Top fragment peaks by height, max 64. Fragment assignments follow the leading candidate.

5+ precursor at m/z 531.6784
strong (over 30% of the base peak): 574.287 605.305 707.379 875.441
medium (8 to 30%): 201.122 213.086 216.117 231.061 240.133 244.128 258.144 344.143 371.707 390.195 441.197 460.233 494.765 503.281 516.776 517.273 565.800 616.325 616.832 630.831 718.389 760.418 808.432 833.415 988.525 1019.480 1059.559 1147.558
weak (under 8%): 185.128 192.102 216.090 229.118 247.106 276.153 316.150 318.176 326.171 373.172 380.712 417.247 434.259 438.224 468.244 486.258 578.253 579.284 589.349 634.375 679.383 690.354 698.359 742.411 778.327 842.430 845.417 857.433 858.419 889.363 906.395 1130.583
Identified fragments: y2 +EK = 276.153, y3 +N = 390.195, y4 +L = 503.281, y6 +EK = 760.418, y6^2 = 380.712, y7 +D = 875.441, y7^2 = 438.224, y8 +L = 988.525, y8^2 = 494.765, y9 +A = 1059.559, y10 +A = 1130.583, y10^2 = 565.800, y11^2 +T = 616.325, b6 = 707.379, b8^2 +PD = 460.233, b9^2 +I = 516.776, b10 +D = 1147.558, b10^2 = 574.287, b11^2 +I = 630.831, y2-18 = 258.144, y3-17 = 373.172, y4-17 = 486.258, y6-18 = 742.411, y6-18^2 = 371.707, y7-18 = 857.433, y7-17 = 858.419, b6-17 = 690.354, a6 = 679.383, AL internal = 185.128, DI-28 internal = 201.122, PD internal = 213.086, DI internal = 229.118, TAA internal = 244.128, PDI internal = 326.171, DID internal = 344.143, PDID internal = 441.197, b9^2 13C = 517.273, y11^2 13C = 616.832
Candidates:
* KLQEAHPDIDIYTAALDEKLNEK, 99%
Theoretical neutral mass: 2653.3599 Da
Cleavages seen: 14 of 22
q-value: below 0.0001
Measured neutral mass: 2653.356 Da
Order taken from the database: K1-H6, P7-D8, E18-K19, E22-K23

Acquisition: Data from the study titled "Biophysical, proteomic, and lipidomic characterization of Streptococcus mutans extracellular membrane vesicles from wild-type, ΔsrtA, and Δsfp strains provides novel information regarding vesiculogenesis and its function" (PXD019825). The biological material was derived from Streptococcus mutans serotype C. The sample: material: cytoplasmic membrane; medium: Terleckyj defined medium; genotype: srtA deletion. Digested with trypsin. Spectra were acquired on Q Exactive HF.